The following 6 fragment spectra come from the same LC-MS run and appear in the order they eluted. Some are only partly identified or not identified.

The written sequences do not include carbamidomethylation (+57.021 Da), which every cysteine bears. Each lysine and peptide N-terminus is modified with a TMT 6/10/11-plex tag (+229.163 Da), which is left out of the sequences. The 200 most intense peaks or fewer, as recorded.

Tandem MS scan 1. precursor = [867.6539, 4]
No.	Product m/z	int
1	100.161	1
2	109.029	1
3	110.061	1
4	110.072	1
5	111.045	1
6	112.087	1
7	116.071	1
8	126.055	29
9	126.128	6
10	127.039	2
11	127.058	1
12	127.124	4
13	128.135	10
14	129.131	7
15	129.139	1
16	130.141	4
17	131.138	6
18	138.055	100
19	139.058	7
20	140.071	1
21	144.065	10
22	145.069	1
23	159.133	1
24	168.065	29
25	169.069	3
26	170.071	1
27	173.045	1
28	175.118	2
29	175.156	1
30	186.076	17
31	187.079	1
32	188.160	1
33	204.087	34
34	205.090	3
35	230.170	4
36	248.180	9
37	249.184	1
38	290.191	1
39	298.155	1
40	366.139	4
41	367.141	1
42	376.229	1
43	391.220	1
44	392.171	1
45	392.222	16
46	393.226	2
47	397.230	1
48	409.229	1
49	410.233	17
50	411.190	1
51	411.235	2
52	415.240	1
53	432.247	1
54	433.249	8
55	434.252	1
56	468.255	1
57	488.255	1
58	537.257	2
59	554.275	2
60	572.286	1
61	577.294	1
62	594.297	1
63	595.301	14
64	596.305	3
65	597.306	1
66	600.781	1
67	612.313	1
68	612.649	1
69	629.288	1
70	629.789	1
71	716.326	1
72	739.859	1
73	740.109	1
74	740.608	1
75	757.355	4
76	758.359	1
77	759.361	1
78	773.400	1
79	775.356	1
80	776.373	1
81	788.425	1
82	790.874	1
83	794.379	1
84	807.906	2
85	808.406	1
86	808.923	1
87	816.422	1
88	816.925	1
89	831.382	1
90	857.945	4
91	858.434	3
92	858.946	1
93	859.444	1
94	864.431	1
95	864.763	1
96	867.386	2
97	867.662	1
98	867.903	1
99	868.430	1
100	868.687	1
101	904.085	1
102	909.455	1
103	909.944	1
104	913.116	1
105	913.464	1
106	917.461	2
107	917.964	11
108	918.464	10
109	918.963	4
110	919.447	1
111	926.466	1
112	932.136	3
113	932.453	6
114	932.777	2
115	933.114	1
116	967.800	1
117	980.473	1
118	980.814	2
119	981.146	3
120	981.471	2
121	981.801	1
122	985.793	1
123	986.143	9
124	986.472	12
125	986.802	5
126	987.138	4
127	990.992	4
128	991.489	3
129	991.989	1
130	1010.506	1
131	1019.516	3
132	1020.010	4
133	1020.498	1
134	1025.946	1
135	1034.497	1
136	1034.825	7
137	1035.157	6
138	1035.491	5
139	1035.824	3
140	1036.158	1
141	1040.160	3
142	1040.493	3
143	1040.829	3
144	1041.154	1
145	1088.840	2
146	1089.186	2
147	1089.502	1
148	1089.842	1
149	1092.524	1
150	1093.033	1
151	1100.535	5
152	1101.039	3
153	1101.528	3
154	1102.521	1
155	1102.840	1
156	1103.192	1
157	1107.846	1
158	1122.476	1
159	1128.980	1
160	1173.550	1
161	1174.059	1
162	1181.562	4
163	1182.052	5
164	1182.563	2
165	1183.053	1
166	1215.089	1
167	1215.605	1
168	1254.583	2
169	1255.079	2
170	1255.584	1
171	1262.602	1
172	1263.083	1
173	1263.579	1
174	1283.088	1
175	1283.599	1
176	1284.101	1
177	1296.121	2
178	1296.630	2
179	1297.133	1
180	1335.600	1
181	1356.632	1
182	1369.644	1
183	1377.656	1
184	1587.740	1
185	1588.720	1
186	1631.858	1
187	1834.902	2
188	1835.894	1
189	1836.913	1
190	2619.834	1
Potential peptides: unknown
Measured neutral mass: 3466.586 Da

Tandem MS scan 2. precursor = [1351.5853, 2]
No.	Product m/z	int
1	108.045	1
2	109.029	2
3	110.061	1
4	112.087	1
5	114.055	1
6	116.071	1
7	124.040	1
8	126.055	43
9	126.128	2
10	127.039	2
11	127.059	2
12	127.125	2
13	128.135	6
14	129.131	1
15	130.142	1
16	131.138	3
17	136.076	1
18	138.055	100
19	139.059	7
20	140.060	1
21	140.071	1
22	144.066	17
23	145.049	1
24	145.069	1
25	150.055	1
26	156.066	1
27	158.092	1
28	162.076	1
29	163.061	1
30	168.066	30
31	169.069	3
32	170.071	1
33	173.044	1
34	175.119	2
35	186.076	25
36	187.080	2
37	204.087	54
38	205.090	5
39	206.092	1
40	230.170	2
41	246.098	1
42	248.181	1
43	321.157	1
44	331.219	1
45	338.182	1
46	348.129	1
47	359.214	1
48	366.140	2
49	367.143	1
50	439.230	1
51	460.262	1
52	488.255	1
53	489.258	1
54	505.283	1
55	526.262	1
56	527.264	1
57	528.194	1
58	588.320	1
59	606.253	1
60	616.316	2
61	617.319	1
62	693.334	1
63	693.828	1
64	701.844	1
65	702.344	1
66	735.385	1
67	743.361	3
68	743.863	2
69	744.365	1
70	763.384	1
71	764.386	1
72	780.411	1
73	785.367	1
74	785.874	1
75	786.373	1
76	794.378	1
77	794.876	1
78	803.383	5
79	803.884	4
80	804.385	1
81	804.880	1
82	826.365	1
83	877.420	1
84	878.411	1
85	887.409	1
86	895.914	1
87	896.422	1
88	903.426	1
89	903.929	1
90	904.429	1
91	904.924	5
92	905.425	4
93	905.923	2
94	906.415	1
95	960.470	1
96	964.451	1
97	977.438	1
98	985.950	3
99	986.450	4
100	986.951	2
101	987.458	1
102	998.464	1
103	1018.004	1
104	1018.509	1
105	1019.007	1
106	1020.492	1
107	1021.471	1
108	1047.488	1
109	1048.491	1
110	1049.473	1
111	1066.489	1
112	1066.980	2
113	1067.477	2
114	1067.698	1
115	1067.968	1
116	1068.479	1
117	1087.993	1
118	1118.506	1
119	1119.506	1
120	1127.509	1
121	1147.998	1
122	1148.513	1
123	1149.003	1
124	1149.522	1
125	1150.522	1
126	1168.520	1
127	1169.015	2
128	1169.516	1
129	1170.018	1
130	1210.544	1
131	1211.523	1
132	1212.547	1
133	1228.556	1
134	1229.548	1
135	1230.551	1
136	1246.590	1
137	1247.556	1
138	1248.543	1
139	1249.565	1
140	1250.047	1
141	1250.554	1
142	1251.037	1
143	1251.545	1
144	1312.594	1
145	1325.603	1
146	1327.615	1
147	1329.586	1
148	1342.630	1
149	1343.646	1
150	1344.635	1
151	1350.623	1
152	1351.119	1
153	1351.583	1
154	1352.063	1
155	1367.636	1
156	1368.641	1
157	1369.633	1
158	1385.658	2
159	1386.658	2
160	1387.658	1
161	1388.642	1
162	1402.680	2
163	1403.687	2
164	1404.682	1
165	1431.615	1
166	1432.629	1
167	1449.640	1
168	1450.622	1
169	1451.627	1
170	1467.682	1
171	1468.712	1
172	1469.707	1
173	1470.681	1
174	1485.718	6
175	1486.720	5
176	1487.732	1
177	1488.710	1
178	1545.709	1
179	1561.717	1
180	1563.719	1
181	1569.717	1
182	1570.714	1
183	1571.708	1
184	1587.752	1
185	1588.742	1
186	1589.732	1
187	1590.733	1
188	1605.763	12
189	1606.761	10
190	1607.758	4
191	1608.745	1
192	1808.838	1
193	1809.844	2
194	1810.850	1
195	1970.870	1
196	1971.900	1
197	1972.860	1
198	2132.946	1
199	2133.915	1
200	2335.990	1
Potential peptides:
#1 EEQFN[+1298.4760]STYR selected as M+1 [0.90]
Modified residues: an N-glycan of composition HexNAc4Hex3 on N5 | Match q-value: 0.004 | Measured neutral mass: 2701.156 Da (M+1 peak) | Stretches of unproven order: N5-Y8
Marked peaks: 112.087: Imm-R-NH3; 126.128: tag reporter; 127.125: tag reporter; 128.135: tag reporter; 129.131: tag reporter; 130.142: tag reporter; 131.138: tag reporter; 138.055: ox HexNAc fragment; 139.059: ox HexNAc fragment M+1; 140.060: ox HexNAc fragment M+2; 144.066: ox HexNAc fragment; 145.069: ox HexNAc fragment M+1; 168.066: ox HexNAc-2H2O; 169.069: ox HexNAc-2H2O M+1; 170.071: ox HexNAc-2H2O M+2; 175.119: y1; 186.076: ox HexNAc-H2O; 187.080: ox HexNAc-H2O M+1; 204.087: ox HexNAc; 205.090: ox HexNAc M+1; 206.092: ox HexNAc M+2; 230.170: tag ion; 359.214: b1; 366.140: ox HexHexNAc; 367.143: ox HexHexNAc M+1; 488.255: b2; 489.258: b2 M+1; 616.316: b3; 617.319: b3 M+1; 735.385: a4; 763.384: b4; 764.386: b4 M+1; 803.383: Y1++; 803.884: Y1++ M+1; 804.385: Y1++ M+2; 804.880: Y1++ M+3; 904.924: Y2++; 905.425: Y2++ M+1; 905.923: Y2++ M+2; 985.950: Y3++; 986.450: Y3++ M+1; 986.951: Y3++ M+2; 987.458: Y3++ M+3; 1066.980: Y4++; 1067.477: Y4++ M+1; 1402.680: Y0; 1403.687: Y0 M+1; 1404.682: Y0 M+2; 1605.763: Y1; 1606.761: Y1 M+1; 1607.758: Y1 M+2; 1808.838: Y2; 1809.844: Y2 M+1; 1810.850: Y2 M+2

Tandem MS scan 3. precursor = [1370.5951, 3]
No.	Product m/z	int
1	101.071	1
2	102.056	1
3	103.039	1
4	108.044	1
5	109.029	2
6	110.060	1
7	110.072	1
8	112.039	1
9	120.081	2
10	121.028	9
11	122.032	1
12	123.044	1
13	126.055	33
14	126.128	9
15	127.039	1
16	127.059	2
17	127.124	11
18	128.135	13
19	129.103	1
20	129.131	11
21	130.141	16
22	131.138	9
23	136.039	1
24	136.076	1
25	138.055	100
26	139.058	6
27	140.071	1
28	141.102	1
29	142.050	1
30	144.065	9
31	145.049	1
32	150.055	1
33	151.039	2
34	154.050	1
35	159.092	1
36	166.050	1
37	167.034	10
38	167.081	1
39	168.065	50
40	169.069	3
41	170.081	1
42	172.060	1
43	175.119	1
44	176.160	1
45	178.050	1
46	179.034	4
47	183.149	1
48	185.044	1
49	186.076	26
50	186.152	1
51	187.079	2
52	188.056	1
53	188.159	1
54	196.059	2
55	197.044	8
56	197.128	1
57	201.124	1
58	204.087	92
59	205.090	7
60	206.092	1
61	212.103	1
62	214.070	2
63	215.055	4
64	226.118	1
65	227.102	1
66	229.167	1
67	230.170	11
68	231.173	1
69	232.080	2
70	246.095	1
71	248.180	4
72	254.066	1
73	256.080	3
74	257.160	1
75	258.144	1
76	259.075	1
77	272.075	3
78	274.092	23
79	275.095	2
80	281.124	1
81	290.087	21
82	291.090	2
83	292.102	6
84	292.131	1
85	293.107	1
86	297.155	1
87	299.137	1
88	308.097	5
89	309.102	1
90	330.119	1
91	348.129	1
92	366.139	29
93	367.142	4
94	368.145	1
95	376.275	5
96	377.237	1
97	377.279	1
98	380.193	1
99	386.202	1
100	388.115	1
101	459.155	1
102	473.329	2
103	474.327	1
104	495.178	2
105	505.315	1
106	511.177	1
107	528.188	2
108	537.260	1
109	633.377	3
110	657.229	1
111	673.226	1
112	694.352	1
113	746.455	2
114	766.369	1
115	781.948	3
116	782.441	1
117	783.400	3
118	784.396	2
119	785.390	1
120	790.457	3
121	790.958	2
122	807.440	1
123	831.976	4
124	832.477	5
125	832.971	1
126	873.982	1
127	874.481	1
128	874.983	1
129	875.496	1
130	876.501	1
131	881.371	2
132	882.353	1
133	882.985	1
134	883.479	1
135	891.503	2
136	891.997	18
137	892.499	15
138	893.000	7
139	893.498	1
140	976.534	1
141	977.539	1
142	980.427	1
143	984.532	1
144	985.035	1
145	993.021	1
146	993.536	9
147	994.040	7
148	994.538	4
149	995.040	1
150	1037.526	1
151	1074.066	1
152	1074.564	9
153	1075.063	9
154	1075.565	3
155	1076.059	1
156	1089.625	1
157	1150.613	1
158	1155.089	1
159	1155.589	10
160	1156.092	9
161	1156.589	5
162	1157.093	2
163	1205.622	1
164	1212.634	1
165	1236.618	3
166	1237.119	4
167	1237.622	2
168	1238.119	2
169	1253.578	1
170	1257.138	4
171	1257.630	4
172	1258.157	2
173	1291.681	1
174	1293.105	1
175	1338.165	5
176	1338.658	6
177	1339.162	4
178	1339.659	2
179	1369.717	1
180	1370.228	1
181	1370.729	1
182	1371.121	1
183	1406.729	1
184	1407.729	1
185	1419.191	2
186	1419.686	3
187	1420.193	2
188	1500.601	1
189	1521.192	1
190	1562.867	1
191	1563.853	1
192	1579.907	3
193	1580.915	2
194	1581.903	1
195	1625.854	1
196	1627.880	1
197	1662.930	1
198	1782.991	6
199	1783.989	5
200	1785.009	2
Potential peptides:
#1 FN[+2527.8577]LTEIQEK selected as M+2 [0.90]
Modified residues: an N-glycan of composition HexNAc4Hex5NeuAc1NeuGc2 on N2 | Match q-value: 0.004 | Measured neutral mass: 4108.763 Da (M+2 peak) | Stretches of unproven order: N2-L3
Marked peaks: 101.071: Imm-Q; 102.056: Imm-E; 120.081: Imm-F; 126.128: tag reporter; 127.124: tag reporter; 128.135: tag reporter; 129.131: tag reporter; 130.141: tag reporter; 131.138: tag reporter; 138.055: ox HexNAc fragment; 139.058: ox HexNAc fragment M+1; 144.065: ox HexNAc fragment; 168.065: ox HexNAc-2H2O; 169.069: ox HexNAc-2H2O M+1; 186.076: ox HexNAc-H2O; 187.079: ox HexNAc-H2O M+1; 204.087: ox HexNAc; 205.090: ox HexNAc M+1; 206.092: ox HexNAc M+2; 230.170: tag ion; 231.173: tag ion M+1; 274.092: ox NeuAc-H2O; 275.095: ox NeuAc-H2O M+1; 290.087: ox NeuGc-H2O; 291.090: ox NeuGc-H2O M+1; 292.102: ox NeuAc; 293.107: ox NeuAc M+1; 308.097: ox NeuGc; 309.102: ox NeuGc M+1; 366.139: ox HexHexNAc; 367.142: ox HexHexNAc M+1; 368.145: ox HexHexNAc M+2; 376.275: y1; 377.237: b1; 377.279: y1 M+1; 505.315: y2; 528.188: ox Hex2HexNAc; 633.377: y3; 657.229: ox HexHexNAcNeuAc; 746.455: y4; 790.457: Y0++; 790.958: Y0++ M+1; 875.496: y5; 876.501: y5 M+1; 891.997: Y1++; 892.499: Y1++ M+1; 893.000: Y1++ M+2; 893.498: Y1++ M+3; 976.534: y6; 977.539: y6 M+1; 993.536: Y2++; 994.040: Y2++ M+1; 994.538: Y2++ M+2; 995.040: Y2++ M+3; 1074.564: Y3++; 1075.063: Y3++ M+1; 1075.565: Y3++ M+2; 1076.059: Y3++ M+3; 1155.589: Y4++; 1156.092: Y4++ M+1; 1156.589: Y4++ M+2; 1157.093: Y4++ M+3; 1236.618: Y5++; 1237.119: Y5++ M+1; 1237.622: Y5++ M+2; 1238.119: Y5++ M+3; 1579.907: Y0; 1580.915: Y0 M+1; 1782.991: Y1; 1783.989: Y1 M+1

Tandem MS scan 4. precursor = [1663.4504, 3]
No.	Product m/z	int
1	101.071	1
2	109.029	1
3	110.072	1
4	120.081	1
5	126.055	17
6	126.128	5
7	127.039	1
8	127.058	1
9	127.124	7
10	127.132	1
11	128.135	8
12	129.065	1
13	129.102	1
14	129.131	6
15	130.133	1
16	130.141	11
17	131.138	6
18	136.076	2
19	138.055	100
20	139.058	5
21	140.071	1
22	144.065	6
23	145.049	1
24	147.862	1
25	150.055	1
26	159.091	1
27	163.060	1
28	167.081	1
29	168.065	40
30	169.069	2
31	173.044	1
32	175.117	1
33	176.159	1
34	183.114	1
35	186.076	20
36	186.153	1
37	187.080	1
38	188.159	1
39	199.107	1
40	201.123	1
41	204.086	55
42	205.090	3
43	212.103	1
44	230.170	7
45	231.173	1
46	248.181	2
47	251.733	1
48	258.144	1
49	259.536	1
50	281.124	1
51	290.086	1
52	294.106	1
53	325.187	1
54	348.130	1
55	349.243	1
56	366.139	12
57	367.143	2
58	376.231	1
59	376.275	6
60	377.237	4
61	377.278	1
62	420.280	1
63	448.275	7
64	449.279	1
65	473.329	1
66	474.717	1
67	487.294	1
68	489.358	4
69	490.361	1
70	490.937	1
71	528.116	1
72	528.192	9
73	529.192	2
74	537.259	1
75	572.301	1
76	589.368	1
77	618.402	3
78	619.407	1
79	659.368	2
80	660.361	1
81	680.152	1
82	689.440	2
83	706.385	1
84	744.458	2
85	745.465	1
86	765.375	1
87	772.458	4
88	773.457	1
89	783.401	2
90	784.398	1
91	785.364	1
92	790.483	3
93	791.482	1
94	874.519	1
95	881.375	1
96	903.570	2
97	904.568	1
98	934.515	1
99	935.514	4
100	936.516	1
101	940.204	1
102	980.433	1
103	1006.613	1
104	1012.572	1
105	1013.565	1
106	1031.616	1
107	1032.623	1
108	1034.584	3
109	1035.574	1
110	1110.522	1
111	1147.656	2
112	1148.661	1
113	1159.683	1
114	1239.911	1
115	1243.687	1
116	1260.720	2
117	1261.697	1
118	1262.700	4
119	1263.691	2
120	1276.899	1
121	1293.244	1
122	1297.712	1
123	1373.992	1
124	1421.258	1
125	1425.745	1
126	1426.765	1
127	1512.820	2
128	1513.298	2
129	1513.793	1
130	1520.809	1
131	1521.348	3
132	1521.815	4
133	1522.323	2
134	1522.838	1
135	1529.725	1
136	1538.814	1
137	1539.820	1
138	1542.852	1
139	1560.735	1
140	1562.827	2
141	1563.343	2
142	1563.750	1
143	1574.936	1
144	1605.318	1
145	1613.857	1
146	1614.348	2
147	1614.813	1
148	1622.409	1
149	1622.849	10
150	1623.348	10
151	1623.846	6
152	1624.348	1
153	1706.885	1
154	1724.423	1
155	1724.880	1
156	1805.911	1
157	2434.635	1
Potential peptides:
#1 FAPNIYVLDYLN[+1946.6873]ETQQLTAELK [0.90]
Modified residues: an N-glycan of composition HexNAc4Hex7 on N12 | Precursor error: -2.1 ppm | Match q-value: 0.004 | Measured neutral mass: 4987.329 Da | Stretches of unproven order: P3-N4, Y10-E13, T14-Q15
Marked peaks: 101.071: Imm-Q; 126.128: tag reporter; 127.124: tag reporter; 127.132: tag reporter; 128.135: tag reporter; 129.131: tag reporter; 130.133: tag reporter; 130.141: tag reporter; 131.138: tag reporter; 136.076: Imm-Y; 138.055: ox HexNAc fragment; 139.058: ox HexNAc fragment M+1; 144.065: ox HexNAc fragment; 168.065: ox HexNAc-2H2O; 169.069: ox HexNAc-2H2O M+1; 186.076: ox HexNAc-H2O; 187.080: ox HexNAc-H2O M+1; 204.086: ox HexNAc; 205.090: ox HexNAc M+1; 212.103: int. PN; 230.170: tag ion; 231.173: tag ion M+1; 325.187: int. PNI; 366.139: ox HexHexNAc; 367.143: ox HexHexNAc M+1; 376.275: y1; 377.237: b1; 377.278: y1 M+1; 420.280: a2; 448.275: b2; 449.279: b2 M+1; 489.358: y2; 490.361: y2 M+1; 528.192: ox Hex2HexNAc; 529.192: ox Hex2HexNAc M+1; 618.402: y3; 619.407: y3 M+1; 659.368: b4; 689.440: y4; 744.458: a5; 745.465: a5 M+1; 772.458: b5; 773.457: b5 M+1; 790.483: y5; 791.482: y5 M+1; 903.570: y6; 904.568: y6 M+1; 935.514: b6; 936.516: b6 M+1; 1031.616: y7; 1032.623: y7 M+1; 1034.584: b7; 1147.656: b8; 1148.661: b8 M+1; 1260.720: y9; 1262.700: b9; 1521.348: Y0++; 1521.815: b11-NH3; 1622.849: Y1++; 1623.348: Y1++ M+1; 1623.846: Y1++ M+2; 1624.348: Y1++ M+3

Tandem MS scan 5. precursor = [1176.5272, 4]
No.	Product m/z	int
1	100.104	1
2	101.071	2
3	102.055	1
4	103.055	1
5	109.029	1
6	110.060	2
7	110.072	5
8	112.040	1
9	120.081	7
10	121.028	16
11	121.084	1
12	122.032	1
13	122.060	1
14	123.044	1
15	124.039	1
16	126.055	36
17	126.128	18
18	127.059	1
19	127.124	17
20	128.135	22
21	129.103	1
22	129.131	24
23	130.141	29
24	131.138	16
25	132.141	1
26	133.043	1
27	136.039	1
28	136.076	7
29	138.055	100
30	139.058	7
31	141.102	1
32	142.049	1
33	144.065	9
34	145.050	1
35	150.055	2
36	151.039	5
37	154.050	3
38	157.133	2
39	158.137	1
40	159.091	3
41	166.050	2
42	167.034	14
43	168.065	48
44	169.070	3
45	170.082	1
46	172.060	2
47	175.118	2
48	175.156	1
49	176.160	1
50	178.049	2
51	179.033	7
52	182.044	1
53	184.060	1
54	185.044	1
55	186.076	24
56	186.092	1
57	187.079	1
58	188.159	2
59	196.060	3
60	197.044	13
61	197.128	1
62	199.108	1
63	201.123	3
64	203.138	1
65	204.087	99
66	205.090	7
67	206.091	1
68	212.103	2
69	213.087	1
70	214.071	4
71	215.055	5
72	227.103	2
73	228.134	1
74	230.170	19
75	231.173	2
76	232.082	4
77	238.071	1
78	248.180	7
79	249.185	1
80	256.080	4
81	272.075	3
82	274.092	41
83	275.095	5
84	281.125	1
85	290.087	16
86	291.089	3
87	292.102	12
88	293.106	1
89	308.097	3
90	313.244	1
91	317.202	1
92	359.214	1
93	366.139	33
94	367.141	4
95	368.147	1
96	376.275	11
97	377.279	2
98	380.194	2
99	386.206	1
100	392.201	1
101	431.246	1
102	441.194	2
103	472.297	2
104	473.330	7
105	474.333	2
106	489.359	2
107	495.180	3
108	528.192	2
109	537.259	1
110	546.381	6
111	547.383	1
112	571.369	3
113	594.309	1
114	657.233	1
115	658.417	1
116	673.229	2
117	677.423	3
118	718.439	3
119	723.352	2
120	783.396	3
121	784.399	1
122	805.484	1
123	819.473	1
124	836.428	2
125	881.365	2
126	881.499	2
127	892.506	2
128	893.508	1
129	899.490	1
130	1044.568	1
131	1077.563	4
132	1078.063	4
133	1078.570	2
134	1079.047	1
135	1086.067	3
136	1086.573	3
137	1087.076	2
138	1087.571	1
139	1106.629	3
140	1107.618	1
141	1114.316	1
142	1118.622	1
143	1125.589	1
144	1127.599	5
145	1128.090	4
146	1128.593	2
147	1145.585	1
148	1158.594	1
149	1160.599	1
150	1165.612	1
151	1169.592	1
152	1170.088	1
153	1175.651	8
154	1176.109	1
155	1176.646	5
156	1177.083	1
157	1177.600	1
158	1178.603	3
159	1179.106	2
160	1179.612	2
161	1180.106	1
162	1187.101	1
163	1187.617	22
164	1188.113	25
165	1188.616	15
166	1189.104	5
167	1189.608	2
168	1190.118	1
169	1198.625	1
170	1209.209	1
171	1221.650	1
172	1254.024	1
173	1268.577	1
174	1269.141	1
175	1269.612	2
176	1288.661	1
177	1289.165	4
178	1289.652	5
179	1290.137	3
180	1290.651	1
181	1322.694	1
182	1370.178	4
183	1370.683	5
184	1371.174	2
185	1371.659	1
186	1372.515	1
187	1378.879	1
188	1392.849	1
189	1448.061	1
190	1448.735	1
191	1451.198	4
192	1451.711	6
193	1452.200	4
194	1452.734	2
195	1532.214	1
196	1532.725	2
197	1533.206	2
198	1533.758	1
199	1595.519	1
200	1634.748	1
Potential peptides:
#1 SNYELNDTLSQMGIK carrying about 2530 Da of N-glycan of unsettled composition, taking the precursor as the M+2 isotope peak [0.90]
Measured neutral mass: 4702.080 Da
Marked peaks: 101.071: Imm-Q; 102.055: Imm-E; 126.128: tag reporter; 127.124: tag reporter; 128.135: tag reporter; 129.131: tag reporter; 130.141: tag reporter; 131.138: tag reporter; 132.141: tag reporter M+1; 136.076: Imm-Y; 138.055: ox HexNAc fragment; 139.058: ox HexNAc fragment M+1; 144.065: ox HexNAc fragment; 168.065: ox HexNAc-2H2O; 169.070: ox HexNAc-2H2O M+1; 186.076: ox HexNAc-H2O; 187.079: ox HexNAc-H2O M+1; 201.123: int. LS; 204.087: ox HexNAc; 205.090: ox HexNAc M+1; 206.091: ox HexNAc M+2; 228.134: int. LN; 230.170: tag ion; 231.173: tag ion M+1; 274.092: ox NeuAc-H2O; 275.095: ox NeuAc-H2O M+1; 292.102: ox NeuAc; 293.106: ox NeuAc M+1; 317.202: b1; 366.139: ox HexHexNAc; 367.141: ox HexHexNAc M+1; 368.147: ox HexHexNAc M+2; 376.275: y1; 377.279: y1 M+1; 431.246: b2; 489.359: y2; 528.192: ox Hex2HexNAc; 546.381: y3; 547.383: y3 M+1; 657.233: ox HexHexNAcNeuAc; 677.423: y4; 723.352: b4; 805.484: y5; 836.428: b5; 892.506: y6; 893.508: y6 M+1; 1086.067: Y0++; 1086.573: Y0++ M+1; 1087.076: Y0++ M+2; 1087.571: Y0++ M+3; 1106.629: y8; 1187.617: Y1++; 1188.113: Y1++ M+1; 1188.616: Y1++ M+2; 1289.165: Y2++; 1370.178: Y3++; 1370.683: Y3++ M+1; 1371.174: Y3++ M+2; 1451.198: Y4++; 1451.711: Y4++ M+1; 1532.214: Y5++; 1532.725: Y5++ M+1

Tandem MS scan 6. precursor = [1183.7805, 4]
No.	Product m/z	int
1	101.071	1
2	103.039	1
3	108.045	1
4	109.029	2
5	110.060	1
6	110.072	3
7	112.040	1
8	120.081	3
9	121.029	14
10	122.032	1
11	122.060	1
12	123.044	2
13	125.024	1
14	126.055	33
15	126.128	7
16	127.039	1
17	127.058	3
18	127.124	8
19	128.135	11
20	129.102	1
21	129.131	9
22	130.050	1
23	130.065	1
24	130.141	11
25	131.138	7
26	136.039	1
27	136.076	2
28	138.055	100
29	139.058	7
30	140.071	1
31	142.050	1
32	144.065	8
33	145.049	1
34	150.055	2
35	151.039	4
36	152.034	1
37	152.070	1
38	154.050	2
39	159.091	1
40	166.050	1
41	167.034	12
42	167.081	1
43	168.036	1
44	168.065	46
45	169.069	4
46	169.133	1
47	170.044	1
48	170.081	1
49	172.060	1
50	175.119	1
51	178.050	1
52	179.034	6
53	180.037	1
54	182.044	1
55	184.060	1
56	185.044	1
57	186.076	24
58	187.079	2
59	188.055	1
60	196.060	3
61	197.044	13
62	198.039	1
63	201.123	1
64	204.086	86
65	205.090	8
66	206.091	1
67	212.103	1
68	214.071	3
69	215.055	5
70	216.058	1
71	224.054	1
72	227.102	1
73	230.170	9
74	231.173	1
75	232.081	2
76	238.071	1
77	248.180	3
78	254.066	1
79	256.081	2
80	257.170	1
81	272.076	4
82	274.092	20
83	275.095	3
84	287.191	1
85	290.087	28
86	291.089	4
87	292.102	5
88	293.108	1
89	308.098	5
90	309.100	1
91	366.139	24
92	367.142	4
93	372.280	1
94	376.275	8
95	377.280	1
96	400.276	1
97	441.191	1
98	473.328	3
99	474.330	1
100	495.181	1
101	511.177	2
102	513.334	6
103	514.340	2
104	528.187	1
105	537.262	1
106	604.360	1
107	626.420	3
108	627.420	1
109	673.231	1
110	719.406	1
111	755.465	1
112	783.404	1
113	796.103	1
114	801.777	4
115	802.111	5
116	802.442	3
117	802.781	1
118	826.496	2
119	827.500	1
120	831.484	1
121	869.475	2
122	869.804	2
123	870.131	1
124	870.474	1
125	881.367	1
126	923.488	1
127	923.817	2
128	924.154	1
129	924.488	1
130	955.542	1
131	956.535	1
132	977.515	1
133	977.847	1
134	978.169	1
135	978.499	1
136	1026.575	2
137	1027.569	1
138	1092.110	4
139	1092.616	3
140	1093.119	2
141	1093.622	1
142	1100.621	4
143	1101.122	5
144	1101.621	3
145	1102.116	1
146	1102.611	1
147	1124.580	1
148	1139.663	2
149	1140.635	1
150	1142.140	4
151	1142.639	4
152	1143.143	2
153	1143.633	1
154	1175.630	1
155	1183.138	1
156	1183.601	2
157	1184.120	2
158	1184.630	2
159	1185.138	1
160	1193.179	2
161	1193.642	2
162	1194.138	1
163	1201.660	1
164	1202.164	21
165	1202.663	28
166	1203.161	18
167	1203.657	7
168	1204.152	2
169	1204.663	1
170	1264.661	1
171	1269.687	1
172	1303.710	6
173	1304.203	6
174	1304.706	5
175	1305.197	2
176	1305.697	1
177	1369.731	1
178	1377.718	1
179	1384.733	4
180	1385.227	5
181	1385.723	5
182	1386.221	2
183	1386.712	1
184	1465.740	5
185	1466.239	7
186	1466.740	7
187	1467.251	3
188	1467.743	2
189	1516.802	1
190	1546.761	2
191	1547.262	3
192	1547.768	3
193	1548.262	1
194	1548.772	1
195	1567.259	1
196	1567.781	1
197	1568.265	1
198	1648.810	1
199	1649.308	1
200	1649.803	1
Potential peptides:
#1 GLGFNLTELAEAEIHK plus an N-glycan near 2530 Da; its composition is open, taking the precursor as the M+2 isotope peak [0.90]
Measured neutral mass: 4731.093 Da
Marked peaks: 110.072: Imm-H; 120.081: Imm-F; 126.128: tag reporter; 127.124: tag reporter; 128.135: tag reporter; 129.131: tag reporter; 130.141: tag reporter; 131.138: tag reporter; 138.055: ox HexNAc fragment; 139.058: ox HexNAc fragment M+1; 144.065: ox HexNAc fragment; 168.065: ox HexNAc-2H2O; 169.069: ox HexNAc-2H2O M+1; 186.076: ox HexNAc-H2O; 187.079: ox HexNAc-H2O M+1; 204.086: ox HexNAc; 205.090: ox HexNAc M+1; 206.091: ox HexNAc M+2; 230.170: tag ion; 231.173: tag ion M+1; 274.092: ox NeuAc-H2O; 275.095: ox NeuAc-H2O M+1; 287.191: b1; 292.102: ox NeuAc; 293.108: ox NeuAc M+1; 366.139: ox HexHexNAc; 367.142: ox HexHexNAc M+1; 376.275: y1; 377.280: y1 M+1; 400.276: b2; 513.334: y2; 514.340: y2 M+1; 528.187: ox Hex2HexNAc; 604.360: b4; 626.420: y3; 627.420: y3 M+1; 755.465: y4; 801.777: Y1+++; 802.111: Y1+++ M+1; 802.442: Y1+++ M+2; 802.781: Y1+++ M+3; 826.496: y5; 827.500: y5 M+1; 869.475: Y2+++; 869.804: Y2+++ M+1; 870.131: Y2+++ M+2; 870.474: Y2+++ M+3; 923.488: Y3+++; 923.817: Y3+++ M+1; 924.154: Y3+++ M+2; 924.488: Y3+++ M+3; 955.542: y6; 1026.575: y7; 1100.621: Y0++; 1101.122: Y0++ M+1; 1101.621: Y0++ M+2; 1102.116: Y0++ M+3; 1139.663: y8; 1202.164: Y1++; 1202.663: Y1++ M+1; 1203.161: Y1++ M+2; 1203.657: Y1++ M+3; 1303.710: Y2++; 1304.203: Y2++ M+1; 1304.706: Y2++ M+2; 1305.197: Y2++ M+3; 1384.733: Y3++; 1385.227: Y3++ M+1; 1385.723: Y3++ M+2; 1386.221: Y3++ M+3; 1465.740: Y4++; 1466.239: Y4++ M+1; 1466.740: Y4++ M+2; 1467.251: Y4++ M+3

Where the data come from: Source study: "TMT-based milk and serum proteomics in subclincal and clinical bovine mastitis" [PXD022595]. The sample under study is from Bos taurus. Conditions of this sample: material: serum. The enzyme used for digestion was trypsin. The data come from Q Exactive.